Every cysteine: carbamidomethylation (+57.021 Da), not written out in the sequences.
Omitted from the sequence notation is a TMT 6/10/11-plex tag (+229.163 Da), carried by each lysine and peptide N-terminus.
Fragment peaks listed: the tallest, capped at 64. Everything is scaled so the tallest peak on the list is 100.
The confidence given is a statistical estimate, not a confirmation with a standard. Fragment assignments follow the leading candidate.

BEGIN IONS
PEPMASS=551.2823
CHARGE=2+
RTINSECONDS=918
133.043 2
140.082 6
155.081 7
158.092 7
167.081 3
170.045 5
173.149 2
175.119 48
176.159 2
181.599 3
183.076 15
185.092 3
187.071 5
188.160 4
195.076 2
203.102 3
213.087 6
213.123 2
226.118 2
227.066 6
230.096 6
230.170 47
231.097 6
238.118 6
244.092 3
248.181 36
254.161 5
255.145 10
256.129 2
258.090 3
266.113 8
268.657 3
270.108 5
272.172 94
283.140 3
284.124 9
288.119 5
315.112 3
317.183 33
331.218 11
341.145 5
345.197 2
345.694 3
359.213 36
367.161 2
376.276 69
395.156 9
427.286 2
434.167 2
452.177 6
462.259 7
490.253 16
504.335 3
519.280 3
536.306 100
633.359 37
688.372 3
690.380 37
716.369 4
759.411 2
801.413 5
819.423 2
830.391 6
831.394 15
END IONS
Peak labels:
175.119 y1 +R
272.172 y2 +P
359.213 b1 +E
490.253 b2 +M
830.391 b5 +PQD
158.092 y1-NH3
254.161 y2-H2O
255.145 y2-NH3
331.218 a1
462.259 a2
341.145 int(PQD)
230.170 intact tag
Best candidate: EMPQDPR
Confidence in the match: fairly high, 90%
Formula: C43[13C]4H77N12[15N]O15S
Intensity explained: 36%
Protein match: Small glutamine-rich tetratricopeptide repeat-containing protein alpha (Sgta, O70593)
Location: 70-76

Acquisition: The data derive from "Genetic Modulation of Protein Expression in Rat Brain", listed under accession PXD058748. Sample from Rattus norvegicus. The sample: material: whole brain. Peptides were produced with trypsin as the protease. Instrument: Orbitrap Fusion, HCD.